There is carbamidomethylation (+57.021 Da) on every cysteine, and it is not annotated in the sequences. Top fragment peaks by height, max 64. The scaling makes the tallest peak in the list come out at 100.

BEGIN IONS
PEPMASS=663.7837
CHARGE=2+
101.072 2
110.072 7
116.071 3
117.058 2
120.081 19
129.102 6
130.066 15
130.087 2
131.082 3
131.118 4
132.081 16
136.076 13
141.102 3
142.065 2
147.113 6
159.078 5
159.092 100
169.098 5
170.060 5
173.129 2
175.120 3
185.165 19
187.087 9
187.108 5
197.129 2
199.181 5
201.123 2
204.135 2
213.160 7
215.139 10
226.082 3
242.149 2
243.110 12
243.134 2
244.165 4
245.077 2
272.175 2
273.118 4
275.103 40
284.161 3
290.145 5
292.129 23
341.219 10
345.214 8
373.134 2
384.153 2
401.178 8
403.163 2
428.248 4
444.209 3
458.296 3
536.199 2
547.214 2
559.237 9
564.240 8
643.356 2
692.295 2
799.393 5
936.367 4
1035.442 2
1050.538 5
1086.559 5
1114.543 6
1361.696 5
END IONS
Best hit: SANQYQEDVWS
Match probability: 99%
Mods: none
Chemical formula: C57H79N15O22
Calculated mass: 1325.5524 Da
Error: +0.3 ppm
Intensity explained: 38%
Bond coverage: 7 of 10
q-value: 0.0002
Peaks accounted for:
* 292.129 = y2
* 159.078 = b2
* 273.118 = b3
* 401.178 = b4
* 564.240 = b5
* 692.295 = b6
* 936.367 = b8
* 1035.442 = b9
* 384.153 = b4-NH3
* 547.214 = b5-NH3
* 131.082 = a2
* 373.134 = internal QED
* 536.199 = internal YQED
* 101.072 = imm. Q
* 136.076 = imm. Y
* 159.092 = imm. W

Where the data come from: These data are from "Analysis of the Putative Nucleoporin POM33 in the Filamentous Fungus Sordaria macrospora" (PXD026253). The sample originates from Sordaria macrospora. Sample conditions: material: mycelium; medium: biomalt maize medium (BMM), liquid; time: 3 days growth; extract: anti-TagRFP-T pulldown, in-gel tryptic digest. Proteolysis: trypsin. Recorded on Q Exactive HF. Peaks come from MaxQuant's processed lists, in which most multiply charged fragments are given as 1+.